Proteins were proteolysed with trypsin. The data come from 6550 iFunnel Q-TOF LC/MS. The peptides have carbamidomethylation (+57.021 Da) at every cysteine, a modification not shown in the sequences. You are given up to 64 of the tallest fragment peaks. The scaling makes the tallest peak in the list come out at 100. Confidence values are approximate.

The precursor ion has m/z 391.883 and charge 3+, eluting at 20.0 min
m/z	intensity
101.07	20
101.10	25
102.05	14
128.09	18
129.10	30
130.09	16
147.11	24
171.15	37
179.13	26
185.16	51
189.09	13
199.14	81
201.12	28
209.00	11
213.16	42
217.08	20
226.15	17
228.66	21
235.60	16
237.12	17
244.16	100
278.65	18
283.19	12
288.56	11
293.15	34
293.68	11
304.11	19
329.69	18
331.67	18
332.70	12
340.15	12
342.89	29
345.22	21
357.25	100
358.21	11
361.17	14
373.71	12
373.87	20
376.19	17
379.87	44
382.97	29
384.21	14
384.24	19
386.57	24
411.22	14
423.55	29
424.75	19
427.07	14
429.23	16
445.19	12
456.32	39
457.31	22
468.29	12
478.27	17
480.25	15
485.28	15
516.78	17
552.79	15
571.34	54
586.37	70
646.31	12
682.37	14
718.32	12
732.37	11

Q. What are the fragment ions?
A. y1 +K 147.11; y2 +P 244.16; y3 +L 357.25; y3(2+) 179.13; y4 +V 456.32; y4(2+) 228.66; y5 +D 571.34; y6(2+) +S 329.69; b2 +LV 213.16; b4 +SE 429.23; b7 +SSD 718.32; y1-H2O 129.10; b4-H2O 411.22; a2 185.16; internal SES 304.11; immonium E 102.05

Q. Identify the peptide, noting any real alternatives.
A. LVSESSDVLPK - 99%